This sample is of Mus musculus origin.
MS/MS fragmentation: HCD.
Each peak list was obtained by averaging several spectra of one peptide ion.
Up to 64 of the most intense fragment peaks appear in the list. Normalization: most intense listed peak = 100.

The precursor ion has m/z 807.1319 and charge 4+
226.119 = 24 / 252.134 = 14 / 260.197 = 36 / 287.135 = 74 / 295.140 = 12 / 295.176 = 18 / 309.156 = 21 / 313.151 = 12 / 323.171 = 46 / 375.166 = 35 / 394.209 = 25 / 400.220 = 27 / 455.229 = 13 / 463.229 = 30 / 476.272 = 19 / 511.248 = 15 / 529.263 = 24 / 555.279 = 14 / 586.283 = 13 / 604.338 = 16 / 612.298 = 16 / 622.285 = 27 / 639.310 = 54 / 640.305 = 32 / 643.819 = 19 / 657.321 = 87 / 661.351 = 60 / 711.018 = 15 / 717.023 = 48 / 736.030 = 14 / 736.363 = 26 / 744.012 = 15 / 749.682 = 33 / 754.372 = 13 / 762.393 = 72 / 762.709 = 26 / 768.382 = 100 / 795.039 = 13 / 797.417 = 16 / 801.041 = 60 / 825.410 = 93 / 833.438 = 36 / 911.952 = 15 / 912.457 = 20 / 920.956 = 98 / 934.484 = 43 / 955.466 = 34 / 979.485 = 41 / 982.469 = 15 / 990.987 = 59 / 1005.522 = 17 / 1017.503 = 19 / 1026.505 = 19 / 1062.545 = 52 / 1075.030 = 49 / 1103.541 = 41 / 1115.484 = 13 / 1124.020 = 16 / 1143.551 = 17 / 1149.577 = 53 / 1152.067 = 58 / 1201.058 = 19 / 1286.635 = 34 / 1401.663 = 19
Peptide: ASQLEGAPAPGPAAS(ph)PQTLDHSGATATGGASELK (good, 95%)
Modifications: phosphorylation on S15; Calculated monoisotopic mass: 3224.4987 Da; Explained intensity: 77%; Bonds covered: 20 of 33; Protein's organism: Mus musculus; Order not fixed by the main ion series: A1-Q3, P10-G11, P12-S15, P16-L19, G28-A30, S31-E32, L33-K34
Peak identities:
226.119 = 24 internal PQ / 252.134 = 14 internal PGP / 260.197 = 36 y2 / 287.135 = 74 b3 / 295.140 = 12 ? / 295.176 = 18 ? / 309.156 = 21 ? / 313.151 = 12 ? / 323.171 = 46 internal PAPG / 375.166 = 35 ? / 394.209 = 25 internal PGPAA / 400.220 = 27 b4 / 455.229 = 13 ? / 463.229 = 30 ? / 476.272 = 19 y4 / 511.248 = 15 b5-H2O / 529.263 = 24 b5 / 555.279 = 14 internal PQTLD / 586.283 = 13 b6 / 604.338 = 16 ? / 612.298 = 16 ? / 622.285 = 27 ? / 639.310 = 54 b7-H2O / 640.305 = 32 b7-H2O iso1 / 643.819 = 19 y14++ / 657.321 = 87 b7 / 661.351 = 60 y7 / 711.018 = 15 ? / 717.023 = 48 ? / 736.030 = 14 ? / 736.363 = 26 b8-H2O / 744.012 = 15 ? / 749.682 = 33 y23+++ / 754.372 = 13 b8 / 762.393 = 72 y8 / 762.709 = 26 ? / 768.382 = 100 ? / 795.039 = 13 ? / 797.417 = 16 a9 / 801.041 = 60 y25+++ / 825.410 = 93 b9 / 833.438 = 36 y9 / 911.952 = 15 y19-H2O++ / 912.457 = 20 y19-H2O++ iso1 / 920.956 = 98 y19++ / 934.484 = 43 y10 / 955.466 = 34 y20-H3PO4++ / 979.485 = 41 b11 / 982.469 = 15 ? / 990.987 = 59 y21-H3PO4++ / 1005.522 = 17 y11 / 1017.503 = 19 ? / 1026.505 = 19 y22-H3PO4++ / 1062.545 = 52 y12 / 1075.030 = 49 y23-H3PO4++ / 1103.541 = 41 y24-H3PO4++ / 1115.484 = 13 ? / 1124.020 = 16 y23++ / 1143.551 = 17 ? / 1149.577 = 53 y13 / 1152.067 = 58 y25-H3PO4++ / 1201.058 = 19 y25++ / 1286.635 = 34 y14 / 1401.663 = 19 y15